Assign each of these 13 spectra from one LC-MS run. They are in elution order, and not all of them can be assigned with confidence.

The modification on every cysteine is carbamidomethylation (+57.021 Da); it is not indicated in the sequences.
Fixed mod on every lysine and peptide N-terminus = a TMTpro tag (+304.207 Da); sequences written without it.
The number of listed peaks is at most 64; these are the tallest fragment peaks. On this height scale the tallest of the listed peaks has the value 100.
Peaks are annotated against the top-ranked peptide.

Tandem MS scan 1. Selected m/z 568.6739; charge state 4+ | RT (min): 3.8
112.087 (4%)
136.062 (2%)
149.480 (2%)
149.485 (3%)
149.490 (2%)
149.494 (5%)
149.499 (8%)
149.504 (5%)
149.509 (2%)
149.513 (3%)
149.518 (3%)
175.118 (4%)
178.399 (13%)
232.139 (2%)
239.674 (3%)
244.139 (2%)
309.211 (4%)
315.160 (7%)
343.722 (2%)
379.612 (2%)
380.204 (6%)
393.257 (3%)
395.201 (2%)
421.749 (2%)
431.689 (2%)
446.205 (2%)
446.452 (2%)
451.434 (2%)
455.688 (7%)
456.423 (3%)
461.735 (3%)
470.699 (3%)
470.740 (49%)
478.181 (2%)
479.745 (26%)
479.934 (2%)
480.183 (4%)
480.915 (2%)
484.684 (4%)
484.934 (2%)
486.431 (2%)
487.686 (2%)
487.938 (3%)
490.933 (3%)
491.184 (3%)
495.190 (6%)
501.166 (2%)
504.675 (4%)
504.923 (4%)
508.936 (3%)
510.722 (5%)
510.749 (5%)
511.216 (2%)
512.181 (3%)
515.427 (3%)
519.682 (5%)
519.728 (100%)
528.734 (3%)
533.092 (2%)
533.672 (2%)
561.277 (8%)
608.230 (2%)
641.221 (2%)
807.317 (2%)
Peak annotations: none
Best hit: no reliable match

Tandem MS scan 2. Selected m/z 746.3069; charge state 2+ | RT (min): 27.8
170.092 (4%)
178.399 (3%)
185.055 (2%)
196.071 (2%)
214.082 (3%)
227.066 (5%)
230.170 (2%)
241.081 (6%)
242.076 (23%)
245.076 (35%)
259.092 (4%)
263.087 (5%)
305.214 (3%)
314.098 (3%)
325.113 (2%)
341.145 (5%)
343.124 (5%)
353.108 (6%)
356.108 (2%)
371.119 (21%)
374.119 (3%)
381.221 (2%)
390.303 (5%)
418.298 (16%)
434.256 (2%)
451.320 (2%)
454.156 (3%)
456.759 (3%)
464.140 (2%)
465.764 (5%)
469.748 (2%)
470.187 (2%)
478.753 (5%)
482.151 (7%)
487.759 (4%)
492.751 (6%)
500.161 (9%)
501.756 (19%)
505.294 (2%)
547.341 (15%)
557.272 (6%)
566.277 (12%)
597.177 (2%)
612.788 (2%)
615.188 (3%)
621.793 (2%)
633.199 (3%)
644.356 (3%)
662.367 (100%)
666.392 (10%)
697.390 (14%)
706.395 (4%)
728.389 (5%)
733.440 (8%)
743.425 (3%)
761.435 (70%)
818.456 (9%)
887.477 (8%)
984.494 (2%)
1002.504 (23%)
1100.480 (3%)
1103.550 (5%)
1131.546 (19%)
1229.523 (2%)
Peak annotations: none
Best hit: not identified

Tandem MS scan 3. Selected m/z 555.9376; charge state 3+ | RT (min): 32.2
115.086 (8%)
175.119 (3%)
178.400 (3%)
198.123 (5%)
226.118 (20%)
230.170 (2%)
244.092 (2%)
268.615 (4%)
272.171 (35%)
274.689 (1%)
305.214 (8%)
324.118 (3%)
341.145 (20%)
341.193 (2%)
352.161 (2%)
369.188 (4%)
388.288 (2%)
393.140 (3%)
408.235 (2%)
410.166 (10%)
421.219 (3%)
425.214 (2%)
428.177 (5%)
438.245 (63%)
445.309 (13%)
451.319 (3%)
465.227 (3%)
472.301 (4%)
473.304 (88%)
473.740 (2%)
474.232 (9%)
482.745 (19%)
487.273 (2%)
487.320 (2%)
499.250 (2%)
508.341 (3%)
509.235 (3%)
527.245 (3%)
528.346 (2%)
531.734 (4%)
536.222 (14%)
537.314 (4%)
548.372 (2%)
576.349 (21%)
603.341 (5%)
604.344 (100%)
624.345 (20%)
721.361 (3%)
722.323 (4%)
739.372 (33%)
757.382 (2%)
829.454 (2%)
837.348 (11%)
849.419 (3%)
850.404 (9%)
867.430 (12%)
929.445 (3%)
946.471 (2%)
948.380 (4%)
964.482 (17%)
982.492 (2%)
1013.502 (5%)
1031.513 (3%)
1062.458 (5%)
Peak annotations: none
Best hit: unidentified

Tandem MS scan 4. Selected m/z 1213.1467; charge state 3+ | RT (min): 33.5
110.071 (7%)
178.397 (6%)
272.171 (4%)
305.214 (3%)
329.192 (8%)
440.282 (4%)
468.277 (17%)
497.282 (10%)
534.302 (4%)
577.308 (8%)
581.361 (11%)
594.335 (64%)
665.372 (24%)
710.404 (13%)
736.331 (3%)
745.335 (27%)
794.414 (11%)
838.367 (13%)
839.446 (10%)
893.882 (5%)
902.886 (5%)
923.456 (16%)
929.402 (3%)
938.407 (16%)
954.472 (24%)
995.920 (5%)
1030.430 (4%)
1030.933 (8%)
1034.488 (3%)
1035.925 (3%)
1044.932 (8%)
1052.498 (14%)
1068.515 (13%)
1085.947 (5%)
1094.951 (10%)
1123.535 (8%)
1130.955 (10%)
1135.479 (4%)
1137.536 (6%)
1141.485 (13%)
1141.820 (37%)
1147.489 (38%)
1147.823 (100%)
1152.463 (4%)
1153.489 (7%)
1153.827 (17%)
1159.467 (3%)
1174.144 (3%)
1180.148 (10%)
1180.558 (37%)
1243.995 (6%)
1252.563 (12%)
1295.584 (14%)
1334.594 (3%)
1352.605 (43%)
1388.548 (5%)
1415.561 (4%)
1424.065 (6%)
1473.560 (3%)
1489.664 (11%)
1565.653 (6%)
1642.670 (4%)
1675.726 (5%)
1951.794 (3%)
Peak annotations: none
Best hit: not identified

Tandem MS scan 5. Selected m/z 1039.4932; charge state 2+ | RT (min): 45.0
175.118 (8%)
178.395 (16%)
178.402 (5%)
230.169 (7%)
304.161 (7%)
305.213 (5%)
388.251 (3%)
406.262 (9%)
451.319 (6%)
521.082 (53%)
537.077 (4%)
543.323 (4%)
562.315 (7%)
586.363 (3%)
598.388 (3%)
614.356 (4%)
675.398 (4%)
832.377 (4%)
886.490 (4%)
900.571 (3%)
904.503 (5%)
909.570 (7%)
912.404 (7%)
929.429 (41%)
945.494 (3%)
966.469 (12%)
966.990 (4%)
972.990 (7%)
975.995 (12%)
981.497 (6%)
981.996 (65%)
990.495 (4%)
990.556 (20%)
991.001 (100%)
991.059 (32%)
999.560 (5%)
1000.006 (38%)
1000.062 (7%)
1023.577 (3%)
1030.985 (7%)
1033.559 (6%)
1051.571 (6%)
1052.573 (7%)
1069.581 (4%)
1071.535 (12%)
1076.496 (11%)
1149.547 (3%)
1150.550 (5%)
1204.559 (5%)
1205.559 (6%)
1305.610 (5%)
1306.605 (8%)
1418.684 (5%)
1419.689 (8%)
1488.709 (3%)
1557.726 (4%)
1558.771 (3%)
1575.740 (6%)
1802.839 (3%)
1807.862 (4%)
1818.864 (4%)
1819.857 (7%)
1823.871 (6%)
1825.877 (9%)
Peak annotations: 175.118 -> y1; 304.161 -> y2; 305.213 -> cleaved tag; 406.262 -> b1; 562.315 -> b3-H3PO4; 675.398 -> b4-H3PO4; 832.377 -> y7; 904.503 -> b6-H3PO4; 912.404 -> y8-NH3; 929.429 -> y8; 990.495 -> p-H3PO4(2+); 1051.571 -> b7-H3PO4; 1052.573 -> b7-H3PO4 iso1; 1076.496 -> y9; 1149.547 -> b7; 1204.559 -> y10; 1205.559 -> y10 iso1; 1305.610 -> y11; 1306.605 -> y11 iso1; 1418.684 -> y12; 1419.689 -> y12 iso1
Best hit: TSS(ph)LTQFPPSQSEER
Confidence in the match: 55%
Lower-ranked matches: TS(ph)SLTQFPPSQSEER [40%]
Too few site-determining ions to place the modification firmly.
Organism: Homo sapiens

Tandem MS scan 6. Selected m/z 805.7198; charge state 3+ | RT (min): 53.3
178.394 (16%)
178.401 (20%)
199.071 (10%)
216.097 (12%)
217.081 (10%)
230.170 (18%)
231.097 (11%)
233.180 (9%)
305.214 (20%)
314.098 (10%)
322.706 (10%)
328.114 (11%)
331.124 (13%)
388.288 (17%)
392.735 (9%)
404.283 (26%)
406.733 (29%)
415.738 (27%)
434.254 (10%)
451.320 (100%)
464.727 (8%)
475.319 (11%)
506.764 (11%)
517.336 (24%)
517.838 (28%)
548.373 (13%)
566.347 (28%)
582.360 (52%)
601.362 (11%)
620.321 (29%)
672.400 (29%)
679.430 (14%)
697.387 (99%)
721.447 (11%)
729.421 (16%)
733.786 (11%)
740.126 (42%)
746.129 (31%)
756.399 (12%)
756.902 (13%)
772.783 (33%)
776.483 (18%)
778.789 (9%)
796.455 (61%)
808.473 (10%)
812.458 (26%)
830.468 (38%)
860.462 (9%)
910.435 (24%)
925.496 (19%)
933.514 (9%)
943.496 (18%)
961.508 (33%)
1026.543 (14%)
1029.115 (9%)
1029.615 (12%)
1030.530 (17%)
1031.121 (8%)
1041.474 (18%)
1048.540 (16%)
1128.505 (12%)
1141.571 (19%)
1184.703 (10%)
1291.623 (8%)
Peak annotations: none
Best hit: no peptide assigned

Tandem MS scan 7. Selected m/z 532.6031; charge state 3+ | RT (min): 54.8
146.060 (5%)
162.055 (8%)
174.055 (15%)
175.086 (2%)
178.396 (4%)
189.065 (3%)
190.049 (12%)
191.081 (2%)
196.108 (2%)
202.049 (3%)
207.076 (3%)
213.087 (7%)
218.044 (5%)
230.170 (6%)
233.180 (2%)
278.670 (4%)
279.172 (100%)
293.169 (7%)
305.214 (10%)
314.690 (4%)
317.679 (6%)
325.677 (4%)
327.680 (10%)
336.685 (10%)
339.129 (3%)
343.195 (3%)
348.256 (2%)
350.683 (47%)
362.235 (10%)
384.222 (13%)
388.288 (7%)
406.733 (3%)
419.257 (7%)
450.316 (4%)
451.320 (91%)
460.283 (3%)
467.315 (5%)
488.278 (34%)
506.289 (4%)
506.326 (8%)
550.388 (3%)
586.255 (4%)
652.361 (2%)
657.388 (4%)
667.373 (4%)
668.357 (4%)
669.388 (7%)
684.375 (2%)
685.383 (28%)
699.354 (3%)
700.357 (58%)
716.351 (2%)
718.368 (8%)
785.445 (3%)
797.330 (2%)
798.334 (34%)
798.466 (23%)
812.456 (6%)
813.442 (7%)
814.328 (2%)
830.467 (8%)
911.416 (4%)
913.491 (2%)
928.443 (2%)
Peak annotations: none
Best hit: unidentified

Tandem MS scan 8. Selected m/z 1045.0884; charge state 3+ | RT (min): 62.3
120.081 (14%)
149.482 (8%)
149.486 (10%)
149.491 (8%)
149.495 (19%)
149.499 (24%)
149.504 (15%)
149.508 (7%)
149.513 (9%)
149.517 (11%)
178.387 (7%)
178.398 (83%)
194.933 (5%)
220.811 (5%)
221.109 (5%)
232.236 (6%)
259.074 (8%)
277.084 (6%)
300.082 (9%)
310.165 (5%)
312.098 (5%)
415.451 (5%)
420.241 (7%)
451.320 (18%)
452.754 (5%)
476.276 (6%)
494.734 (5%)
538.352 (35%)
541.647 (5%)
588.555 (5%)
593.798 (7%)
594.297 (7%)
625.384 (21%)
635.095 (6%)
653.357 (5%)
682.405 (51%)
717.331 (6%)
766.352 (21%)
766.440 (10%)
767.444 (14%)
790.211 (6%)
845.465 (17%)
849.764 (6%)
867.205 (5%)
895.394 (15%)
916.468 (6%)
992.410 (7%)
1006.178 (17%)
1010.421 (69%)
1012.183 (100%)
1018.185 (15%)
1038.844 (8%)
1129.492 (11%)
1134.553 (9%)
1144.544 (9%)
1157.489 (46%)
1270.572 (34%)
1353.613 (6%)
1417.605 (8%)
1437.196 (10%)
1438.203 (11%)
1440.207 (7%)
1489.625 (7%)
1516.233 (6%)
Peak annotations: 120.081 -> F immonium; 259.074 -> int. M(ox)E-H2O; 277.084 -> int. M(ox)E; 420.241 -> b1; 451.320 -> y1; 538.352 -> y2; 625.384 -> y3; 682.405 -> y4; 766.352 -> b5; 845.465 -> y5; 895.394 -> b6; 992.410 -> b7-H2O; 1010.421 -> b7; 1129.492 -> a8; 1144.544 -> y8-H3PO4; 1157.489 -> b8; 1270.572 -> b9; 1353.613 -> b10-CH4SO; 1417.605 -> b10; 1489.625 -> y11-H3PO4
Best hit: DSGSDEDFLM(ox)EDDDDS(ph)DYGSSK
Confidence in the match: 99%
Organism: Homo sapiens

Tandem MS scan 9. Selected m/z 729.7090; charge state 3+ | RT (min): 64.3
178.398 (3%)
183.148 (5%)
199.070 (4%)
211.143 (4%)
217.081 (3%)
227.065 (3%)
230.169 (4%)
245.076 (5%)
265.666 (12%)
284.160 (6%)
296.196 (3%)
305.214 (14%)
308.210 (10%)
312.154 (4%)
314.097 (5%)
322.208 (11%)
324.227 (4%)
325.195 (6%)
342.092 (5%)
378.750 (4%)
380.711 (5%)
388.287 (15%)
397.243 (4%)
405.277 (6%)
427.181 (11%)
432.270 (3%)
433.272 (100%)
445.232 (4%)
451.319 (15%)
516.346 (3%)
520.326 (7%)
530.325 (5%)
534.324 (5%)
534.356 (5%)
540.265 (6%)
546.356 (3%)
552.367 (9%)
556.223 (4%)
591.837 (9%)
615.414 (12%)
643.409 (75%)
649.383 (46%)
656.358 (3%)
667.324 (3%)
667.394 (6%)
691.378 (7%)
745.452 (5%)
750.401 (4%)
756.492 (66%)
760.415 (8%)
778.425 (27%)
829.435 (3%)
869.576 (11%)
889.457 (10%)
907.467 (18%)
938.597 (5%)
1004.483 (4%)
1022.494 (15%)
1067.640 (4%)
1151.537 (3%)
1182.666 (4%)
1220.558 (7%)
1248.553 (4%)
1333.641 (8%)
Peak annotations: none
Best hit: no reliable match

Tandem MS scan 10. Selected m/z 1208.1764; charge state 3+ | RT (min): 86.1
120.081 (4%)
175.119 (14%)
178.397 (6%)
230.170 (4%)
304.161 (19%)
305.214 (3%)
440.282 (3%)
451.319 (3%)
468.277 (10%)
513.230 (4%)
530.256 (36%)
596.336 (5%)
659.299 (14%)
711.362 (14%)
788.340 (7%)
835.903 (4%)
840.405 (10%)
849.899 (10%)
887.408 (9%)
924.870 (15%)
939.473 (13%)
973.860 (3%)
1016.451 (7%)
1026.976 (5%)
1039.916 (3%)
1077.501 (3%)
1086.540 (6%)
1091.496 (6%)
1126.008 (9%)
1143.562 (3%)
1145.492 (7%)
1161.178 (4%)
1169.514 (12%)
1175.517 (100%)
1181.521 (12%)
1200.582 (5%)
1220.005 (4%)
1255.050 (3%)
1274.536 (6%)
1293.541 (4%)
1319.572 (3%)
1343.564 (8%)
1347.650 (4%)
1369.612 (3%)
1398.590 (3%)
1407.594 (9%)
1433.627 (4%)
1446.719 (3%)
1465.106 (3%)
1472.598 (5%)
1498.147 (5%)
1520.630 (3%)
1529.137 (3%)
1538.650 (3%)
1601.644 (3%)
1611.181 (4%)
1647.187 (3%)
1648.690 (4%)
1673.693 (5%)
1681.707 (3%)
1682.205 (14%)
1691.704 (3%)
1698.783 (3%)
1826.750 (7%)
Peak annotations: none
Best hit: none found

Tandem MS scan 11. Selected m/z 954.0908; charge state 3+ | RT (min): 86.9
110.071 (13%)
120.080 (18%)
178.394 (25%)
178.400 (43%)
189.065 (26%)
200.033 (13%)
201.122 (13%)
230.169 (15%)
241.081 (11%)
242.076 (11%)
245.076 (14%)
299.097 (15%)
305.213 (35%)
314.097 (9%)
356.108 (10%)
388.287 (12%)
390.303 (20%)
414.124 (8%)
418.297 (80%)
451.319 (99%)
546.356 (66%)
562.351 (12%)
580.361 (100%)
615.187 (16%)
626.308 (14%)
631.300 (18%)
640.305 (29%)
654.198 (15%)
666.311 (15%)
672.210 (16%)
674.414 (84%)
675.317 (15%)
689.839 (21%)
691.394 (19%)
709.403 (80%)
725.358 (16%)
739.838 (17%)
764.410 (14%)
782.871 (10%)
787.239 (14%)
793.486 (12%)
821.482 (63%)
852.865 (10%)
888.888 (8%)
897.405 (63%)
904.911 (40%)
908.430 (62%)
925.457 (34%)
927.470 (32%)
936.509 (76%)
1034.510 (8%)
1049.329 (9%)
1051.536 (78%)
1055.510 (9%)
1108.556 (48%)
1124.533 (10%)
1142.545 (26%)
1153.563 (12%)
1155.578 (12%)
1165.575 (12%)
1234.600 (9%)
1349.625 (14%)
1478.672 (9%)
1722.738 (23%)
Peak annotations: none
Best hit: no reliable match

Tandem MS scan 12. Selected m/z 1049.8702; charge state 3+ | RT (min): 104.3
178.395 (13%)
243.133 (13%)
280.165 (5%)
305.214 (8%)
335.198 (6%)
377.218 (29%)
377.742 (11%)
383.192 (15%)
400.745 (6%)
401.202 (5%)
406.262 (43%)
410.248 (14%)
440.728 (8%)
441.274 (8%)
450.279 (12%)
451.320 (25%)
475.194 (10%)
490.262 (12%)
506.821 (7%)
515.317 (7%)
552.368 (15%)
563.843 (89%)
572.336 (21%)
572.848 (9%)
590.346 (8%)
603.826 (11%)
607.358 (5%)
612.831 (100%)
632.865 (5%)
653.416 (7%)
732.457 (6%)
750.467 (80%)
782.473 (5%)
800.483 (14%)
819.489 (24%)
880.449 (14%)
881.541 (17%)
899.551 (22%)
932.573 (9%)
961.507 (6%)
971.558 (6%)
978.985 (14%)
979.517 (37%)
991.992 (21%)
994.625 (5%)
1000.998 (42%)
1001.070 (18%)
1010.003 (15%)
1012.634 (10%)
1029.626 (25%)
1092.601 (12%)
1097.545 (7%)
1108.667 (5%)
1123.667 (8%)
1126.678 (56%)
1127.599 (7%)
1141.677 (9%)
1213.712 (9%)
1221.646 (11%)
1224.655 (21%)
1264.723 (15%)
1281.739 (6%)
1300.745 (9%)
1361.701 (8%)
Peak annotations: 243.133 -> int. LE; 305.214 -> cleaved tag; 401.202 -> int. LEGT; 406.262 -> b1; 410.248 -> y5-H3PO4(2+); 451.320 -> y1; 475.194 -> int. PS(ph)PL; 515.317 -> y7-H3PO4(2+); 552.368 -> y2; 563.843 -> y8-H3PO4(2+); 572.336 -> b3-H3PO4; 603.826 -> y8-H2O(2+); 607.358 -> y9-H3PO4(2+); 612.831 -> y8(2+); 653.416 -> y3; 732.457 -> y4-H2O; 750.467 -> y4; 782.473 -> b5-H3PO4; 819.489 -> y5-H3PO4; 880.449 -> b5; 881.541 -> b6-H3PO4; 932.573 -> y6-H3PO4; 961.507 -> b6-H2O; 979.517 -> b6; 994.625 -> b7-H3PO4; 1029.626 -> y7-H3PO4; 1092.601 -> b7; 1123.667 -> b8-H3PO4; 1126.678 -> y8-H3PO4; 1127.599 -> y7; 1213.712 -> y9-H3PO4; 1221.646 -> b8; 1224.655 -> y8; 1281.739 -> b10-H3PO4; 1300.745 -> y10-H3PO4; 1361.701 -> b10-H2O
Best hit: TPS(ph)PLVLEGTIEQSSPPLS(ph)PTTK
Confidence in the match: 90%
Organism: Homo sapiens

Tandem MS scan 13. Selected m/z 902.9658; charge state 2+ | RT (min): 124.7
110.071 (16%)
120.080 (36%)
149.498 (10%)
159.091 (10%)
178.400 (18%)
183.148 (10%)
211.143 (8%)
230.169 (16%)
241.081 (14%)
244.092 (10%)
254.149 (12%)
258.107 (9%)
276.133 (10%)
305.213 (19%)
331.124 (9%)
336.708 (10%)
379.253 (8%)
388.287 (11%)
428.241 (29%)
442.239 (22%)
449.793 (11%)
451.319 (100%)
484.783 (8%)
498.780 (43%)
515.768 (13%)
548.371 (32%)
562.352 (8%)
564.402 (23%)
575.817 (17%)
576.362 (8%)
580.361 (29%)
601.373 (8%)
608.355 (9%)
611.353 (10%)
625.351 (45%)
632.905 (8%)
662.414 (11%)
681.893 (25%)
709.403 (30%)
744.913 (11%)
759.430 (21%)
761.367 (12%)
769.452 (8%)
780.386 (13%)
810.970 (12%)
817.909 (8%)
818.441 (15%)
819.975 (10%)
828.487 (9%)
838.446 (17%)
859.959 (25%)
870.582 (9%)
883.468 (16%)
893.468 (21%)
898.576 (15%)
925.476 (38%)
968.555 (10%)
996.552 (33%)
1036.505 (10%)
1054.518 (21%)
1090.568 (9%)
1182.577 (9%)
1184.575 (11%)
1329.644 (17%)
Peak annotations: none
Best hit: no peptide assigned

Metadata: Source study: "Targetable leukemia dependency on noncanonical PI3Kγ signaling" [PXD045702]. Sample: Homo sapiens. Sample details: extract: phosphopeptide enrichment (Fe-NTA). Digestion enzyme: trypsin. Acquisition details: instrument Orbitrap Fusion Lumos, fragmentation HCD.